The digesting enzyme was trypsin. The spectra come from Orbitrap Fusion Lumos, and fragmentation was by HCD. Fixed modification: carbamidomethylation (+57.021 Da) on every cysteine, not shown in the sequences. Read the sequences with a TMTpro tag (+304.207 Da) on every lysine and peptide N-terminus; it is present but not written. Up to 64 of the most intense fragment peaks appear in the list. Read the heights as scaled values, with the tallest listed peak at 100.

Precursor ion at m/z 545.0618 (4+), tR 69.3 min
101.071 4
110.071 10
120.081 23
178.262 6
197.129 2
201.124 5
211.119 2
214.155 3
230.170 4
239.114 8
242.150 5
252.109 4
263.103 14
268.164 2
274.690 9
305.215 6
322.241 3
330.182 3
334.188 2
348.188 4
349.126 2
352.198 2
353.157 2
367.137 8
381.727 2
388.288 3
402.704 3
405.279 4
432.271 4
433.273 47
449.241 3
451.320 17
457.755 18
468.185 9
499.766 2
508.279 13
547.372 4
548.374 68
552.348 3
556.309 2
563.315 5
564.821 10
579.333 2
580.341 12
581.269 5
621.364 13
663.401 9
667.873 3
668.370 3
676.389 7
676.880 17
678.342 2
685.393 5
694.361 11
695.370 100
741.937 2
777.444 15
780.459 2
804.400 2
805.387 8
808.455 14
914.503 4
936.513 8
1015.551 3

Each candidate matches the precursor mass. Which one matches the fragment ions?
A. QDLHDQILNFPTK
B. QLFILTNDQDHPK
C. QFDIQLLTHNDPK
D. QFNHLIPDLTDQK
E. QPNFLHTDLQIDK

Option C, QFDIQLLTHNDPK.

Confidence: confident
Peak annotations:
y1: 451.320
y2: 548.374
y2(2+): 274.690
y3: 663.401
y4: 777.444
y5: 914.503
y5(2+): 457.755
y6: 1015.551
y6(2+): 508.279
y7(2+): 564.821
y8(2+): 621.364
y9(2+): 685.393
y10(2+): 741.937
b1: 433.273
b2: 580.341
b3: 695.370
b4: 808.455
b5: 936.513
y5-17(2+): 449.241
y6-17(2+): 499.766
y7-17(2+): 556.309
y9-18(2+): 676.389
y9-17(2+): 676.880
b2-17: 563.315
b3-17: 678.342
a1: 405.279
a2: 552.348
a4: 780.459
int. TH-28: 211.119
int. IQ-28: 214.155
int. TH: 239.114
int. IQ: 242.150
int. HN: 252.109
int. FD: 263.103
int. LTH-18: 334.188
int. LTH: 352.198
int. THN: 353.157
int. HND: 367.137
int. THND: 468.185
Q immonium: 101.071
H immonium: 110.071
F immonium: 120.081
cleaved tag: 305.215